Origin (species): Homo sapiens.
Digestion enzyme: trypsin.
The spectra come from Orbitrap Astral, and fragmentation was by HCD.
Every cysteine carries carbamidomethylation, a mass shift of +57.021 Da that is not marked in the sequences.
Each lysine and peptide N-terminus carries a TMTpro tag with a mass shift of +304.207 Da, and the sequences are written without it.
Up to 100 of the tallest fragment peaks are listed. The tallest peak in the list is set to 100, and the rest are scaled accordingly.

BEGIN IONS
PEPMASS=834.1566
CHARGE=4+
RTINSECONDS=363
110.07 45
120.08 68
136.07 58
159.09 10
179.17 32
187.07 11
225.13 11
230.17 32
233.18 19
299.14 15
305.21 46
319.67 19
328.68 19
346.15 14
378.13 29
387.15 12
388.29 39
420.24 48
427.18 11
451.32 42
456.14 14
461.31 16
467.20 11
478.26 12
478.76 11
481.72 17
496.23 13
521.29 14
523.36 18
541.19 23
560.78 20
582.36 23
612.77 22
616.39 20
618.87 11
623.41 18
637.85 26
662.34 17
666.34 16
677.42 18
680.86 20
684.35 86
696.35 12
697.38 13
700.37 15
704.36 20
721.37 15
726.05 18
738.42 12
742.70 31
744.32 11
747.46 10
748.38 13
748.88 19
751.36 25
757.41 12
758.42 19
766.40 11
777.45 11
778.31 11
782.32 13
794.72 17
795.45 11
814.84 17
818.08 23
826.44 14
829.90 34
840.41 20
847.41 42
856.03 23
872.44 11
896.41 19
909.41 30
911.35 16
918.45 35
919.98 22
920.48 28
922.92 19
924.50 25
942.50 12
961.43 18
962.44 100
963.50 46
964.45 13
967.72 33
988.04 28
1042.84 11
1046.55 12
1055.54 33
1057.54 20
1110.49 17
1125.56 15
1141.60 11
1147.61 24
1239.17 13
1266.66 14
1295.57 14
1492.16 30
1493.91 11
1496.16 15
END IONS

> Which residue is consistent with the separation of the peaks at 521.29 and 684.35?
They sit 163.06 apart, and that matches tyrosine (Y) (residue mass 163.06).

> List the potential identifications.
DTYYDFDAEAADHKQEEDMK
Reliability: firm, 99%

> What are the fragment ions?
y1 451.32, y2 582.36, y3 697.38, y4 826.44, y7^2+ 758.42, y10^2+ 919.98, y13^2+ 1055.54, b1 420.24, b2 521.29, b3 684.35, b4 847.41, b5 962.44, b8 1295.57, b3-H2O 666.34, p-NH3^4+ 829.90, internal DFD 378.13, internal QEE 387.15, internal YDFD 541.19, imm. H 110.07, imm. F 120.08, imm. Y 136.07, intact tag 305.21, y10^2+ 13C 920.48

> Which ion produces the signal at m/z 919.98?
What appears at m/z 919.98 is y10^2+, namely the last 10 residues (ADHKQEEDMK), charge 2+.

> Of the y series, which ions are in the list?
y1, y2, y3, y4, y7, y10 and y13.

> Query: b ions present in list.
b1, b2, b3, b4, b5 and b8.

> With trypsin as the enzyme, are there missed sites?
missed=1; after K14.